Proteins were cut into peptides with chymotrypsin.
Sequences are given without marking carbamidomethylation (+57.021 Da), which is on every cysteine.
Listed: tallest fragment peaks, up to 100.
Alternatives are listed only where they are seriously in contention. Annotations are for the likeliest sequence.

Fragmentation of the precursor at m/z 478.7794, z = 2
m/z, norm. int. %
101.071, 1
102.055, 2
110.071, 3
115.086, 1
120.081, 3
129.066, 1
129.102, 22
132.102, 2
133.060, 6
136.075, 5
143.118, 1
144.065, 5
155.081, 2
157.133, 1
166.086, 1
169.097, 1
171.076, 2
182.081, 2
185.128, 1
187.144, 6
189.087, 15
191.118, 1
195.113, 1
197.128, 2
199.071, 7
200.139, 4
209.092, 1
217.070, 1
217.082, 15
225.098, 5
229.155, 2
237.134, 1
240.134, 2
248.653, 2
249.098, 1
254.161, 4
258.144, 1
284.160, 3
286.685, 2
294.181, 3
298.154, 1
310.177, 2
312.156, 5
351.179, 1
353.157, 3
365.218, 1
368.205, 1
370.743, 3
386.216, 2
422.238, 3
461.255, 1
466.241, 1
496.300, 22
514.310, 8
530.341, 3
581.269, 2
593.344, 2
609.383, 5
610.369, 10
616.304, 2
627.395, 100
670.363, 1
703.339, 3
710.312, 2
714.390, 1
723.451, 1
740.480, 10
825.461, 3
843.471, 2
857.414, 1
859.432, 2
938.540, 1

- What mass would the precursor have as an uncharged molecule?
  955.544 Da; that is (m/z − 1.00728) times 2.

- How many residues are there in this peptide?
  Its length is 8 residues.

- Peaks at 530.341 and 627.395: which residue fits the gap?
  Observed difference: 97.054. Matching residue: proline (P). Residue mass: 97.053.

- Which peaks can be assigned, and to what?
  y1+ (132.10) | y4+ (530.34) | y5+ (627.40) | y6+ (740.48) | y6++ (370.74) | b2+ (217.08) | b7+ (825.46) | y5-NH3+ (610.37) | y6-NH3+ (723.45) | b2-H2O+ (199.07) | b3-H2O+ (312.16) | a2+ (189.09) | internal PR (254.16) | internal PRN (368.21) | internal PRNK (496.30)

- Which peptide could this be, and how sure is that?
    DTIPRNKL - 0.98

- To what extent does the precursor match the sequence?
  Since the calculated m/z is 478.7798, the error works out to -0.9 ppm.

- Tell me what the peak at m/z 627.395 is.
  m/z 627.395 is y5+: the last 5 residues (PRNKL), charge 1+.

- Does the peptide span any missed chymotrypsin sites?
  No missed sites.